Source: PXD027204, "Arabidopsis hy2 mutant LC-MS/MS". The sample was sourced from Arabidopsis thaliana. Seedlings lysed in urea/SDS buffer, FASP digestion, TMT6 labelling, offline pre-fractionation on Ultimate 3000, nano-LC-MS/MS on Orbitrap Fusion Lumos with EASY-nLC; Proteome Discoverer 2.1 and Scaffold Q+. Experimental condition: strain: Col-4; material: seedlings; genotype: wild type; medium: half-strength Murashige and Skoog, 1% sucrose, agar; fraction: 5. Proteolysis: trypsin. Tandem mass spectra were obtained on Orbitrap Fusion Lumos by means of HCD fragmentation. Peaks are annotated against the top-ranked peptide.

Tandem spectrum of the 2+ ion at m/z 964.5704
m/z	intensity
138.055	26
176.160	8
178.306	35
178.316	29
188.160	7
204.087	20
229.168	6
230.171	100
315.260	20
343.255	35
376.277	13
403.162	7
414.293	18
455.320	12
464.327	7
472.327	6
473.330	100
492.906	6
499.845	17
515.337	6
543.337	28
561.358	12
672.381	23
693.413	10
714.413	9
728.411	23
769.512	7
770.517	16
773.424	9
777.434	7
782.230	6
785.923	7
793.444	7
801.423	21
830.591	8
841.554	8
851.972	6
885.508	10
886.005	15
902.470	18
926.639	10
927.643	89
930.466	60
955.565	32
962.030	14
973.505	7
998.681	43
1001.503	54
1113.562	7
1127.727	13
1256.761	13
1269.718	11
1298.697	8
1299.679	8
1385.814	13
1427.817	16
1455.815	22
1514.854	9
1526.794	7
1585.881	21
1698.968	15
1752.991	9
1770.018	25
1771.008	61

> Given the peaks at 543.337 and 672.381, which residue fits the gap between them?
The match is glutamate (E): gap 129.044, residue mass 129.043.

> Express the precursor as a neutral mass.
Mass (neutral) 1927.126 Da, computed as (m/z − 1.00728) × 2.

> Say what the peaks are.
tag ion 230.171
a1 315.260
b1 343.255
y1 376.277
b2 414.293
y2-H2O 455.320
y2 473.330
y5²⁺ 499.845
a3 515.337
b3 543.337
b4 672.381
y8²⁺ 693.413
b9²⁺ 728.411
a5 773.424
y10²⁺ 793.444
b5 801.423
y3 830.591
a6 902.470
y4 927.643
b6 930.466
precursor-H2O²⁺ 955.565
a7 973.505
y5 998.681
b7 1001.503
y6 1127.727
y7 1256.761
y8 1385.814
a9 1427.817
b9 1455.815
y9 1514.854
y10 1585.881

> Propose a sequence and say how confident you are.
1. (tmt)-LAEEEEAPK(tmt)PK(tmt), 99%

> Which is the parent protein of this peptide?
Probable elongation factor 1-gamma 1 (At1g09640, O04487), residues 243 to 253.

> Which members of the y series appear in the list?
y1, y2, y3, y4, y5, y6, y7, y8, y9 and y10.

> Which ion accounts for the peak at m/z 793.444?
m/z 793.444, ion y10²⁺, the last 10 residues (AEEEEAPKPK), charge 2+.

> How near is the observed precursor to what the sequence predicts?
Taking 964.5690 as the calculated m/z, the error equals +1.4 ppm.